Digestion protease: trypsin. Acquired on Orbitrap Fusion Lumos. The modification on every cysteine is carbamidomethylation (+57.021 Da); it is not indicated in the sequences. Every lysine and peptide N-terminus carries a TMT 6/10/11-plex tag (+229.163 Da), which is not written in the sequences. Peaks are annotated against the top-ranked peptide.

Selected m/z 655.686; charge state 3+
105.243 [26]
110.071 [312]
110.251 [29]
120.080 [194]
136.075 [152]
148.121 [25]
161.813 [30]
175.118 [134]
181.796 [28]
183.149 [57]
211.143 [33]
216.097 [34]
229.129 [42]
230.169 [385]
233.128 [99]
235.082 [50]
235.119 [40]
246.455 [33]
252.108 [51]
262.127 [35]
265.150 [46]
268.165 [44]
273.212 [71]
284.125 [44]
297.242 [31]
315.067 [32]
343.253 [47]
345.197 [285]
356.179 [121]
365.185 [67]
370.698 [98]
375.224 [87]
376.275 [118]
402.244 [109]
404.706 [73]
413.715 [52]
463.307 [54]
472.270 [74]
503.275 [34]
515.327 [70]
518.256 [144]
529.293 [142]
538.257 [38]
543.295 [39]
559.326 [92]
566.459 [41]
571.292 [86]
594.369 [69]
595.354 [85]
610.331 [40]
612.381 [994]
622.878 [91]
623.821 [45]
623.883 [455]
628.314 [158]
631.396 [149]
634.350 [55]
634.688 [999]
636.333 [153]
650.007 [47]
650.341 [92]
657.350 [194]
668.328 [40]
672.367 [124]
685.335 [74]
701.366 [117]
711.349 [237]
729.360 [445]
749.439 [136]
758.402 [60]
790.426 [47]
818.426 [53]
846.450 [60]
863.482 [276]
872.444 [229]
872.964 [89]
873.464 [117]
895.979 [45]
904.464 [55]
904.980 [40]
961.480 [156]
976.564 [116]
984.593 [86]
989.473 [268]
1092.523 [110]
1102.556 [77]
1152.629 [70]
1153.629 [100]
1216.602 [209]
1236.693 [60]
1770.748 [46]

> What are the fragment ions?
110.07 imm(H)
136.08 imm(Y)
175.12 y1
183.15 int PI-CO
211.14 int PI
229.13 y2-NH3
230.17 intact tag
235.12 int HP
252.11 int NH
268.17 int PIG
284.13 int PEG
345.20 b1
375.22 y7++
402.24 y4
515.33 y5
543.30 a3
571.29 b3
595.35 y6-NH3
610.33 y11-NH3++
612.38 y6
628.31 b4
650.01 precursor-NH3+++
650.34 precursor-NH3+++ isotope
668.33 b10-H2O++
701.37 a5
711.35 b5-H2O
729.36 b5
749.44 y7
846.45 y8-NH3
863.48 y8
961.48 a7
976.56 y9
989.47 b7
1102.56 b8
1216.60 b9
1236.69 y11

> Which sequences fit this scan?
1) DPEGTPYINHPIGVAR - very high, 99%

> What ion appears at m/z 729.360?
The signal at m/z 729.360 is annotated b5: the first 5 residues (DPEGT), charge 1+.

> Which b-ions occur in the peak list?
b1, b3, b4, b5, b7, b8 and b9.

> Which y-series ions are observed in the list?
y1, y4, y5, y6, y7, y8, y9 and y11.

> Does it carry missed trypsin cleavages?
No.